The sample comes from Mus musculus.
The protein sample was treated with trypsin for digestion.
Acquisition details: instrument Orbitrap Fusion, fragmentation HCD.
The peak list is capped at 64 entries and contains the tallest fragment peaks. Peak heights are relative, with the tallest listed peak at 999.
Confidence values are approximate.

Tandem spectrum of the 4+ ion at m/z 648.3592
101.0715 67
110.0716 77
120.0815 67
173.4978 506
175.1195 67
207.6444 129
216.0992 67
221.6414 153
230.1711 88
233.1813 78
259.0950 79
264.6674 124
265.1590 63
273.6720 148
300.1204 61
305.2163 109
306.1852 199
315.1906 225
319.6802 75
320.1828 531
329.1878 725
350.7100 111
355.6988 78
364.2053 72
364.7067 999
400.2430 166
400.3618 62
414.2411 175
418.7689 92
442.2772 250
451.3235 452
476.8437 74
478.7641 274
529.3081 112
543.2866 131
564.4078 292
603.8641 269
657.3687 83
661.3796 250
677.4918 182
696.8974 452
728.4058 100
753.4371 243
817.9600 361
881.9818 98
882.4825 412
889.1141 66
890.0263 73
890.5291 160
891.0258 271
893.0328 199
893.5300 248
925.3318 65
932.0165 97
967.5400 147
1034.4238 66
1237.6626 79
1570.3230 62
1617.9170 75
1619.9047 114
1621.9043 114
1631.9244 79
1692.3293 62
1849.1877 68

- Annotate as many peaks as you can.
  175.1195 → y1 +R
418.7689 → y4^2+ +QTK(tmtpro)
603.8641 → y7^2+ +QLE
661.3796 → y8^2+ +D
696.8974 → y9^2+ +A
753.4371 → y10^2+ +L
817.9600 → y11^2+ +E
882.4825 → y12^2+ +E
932.0165 → y13^2+ +V
967.5400 → y14^2+ +A
442.2772 → b1 +(tmtpro)-H
221.6414 → b1^2+
529.3081 → b2 +S
265.1590 → b2^2+
657.3687 → b3 +Q
329.1878 → b3^2+
728.4058 → b4 +A
364.7067 → b4^2+
414.2411 → b5^2+ +V
478.7641 → b6^2+ +E
543.2866 → b7^2+ +E
320.1828 → b3-H2O^2+
355.6988 → b4-H2O^2+
216.0992 → int SQ
259.0950 → int EE
101.0715 → Imm-Q
110.0716 → Imm-H
305.2163 → tag ion

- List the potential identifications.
  (tmtpro)-HSQAVEELADQLEQTK(tmtpro)R (secure)

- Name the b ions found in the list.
  b1, b2, b3, b4, b5, b6 and b7.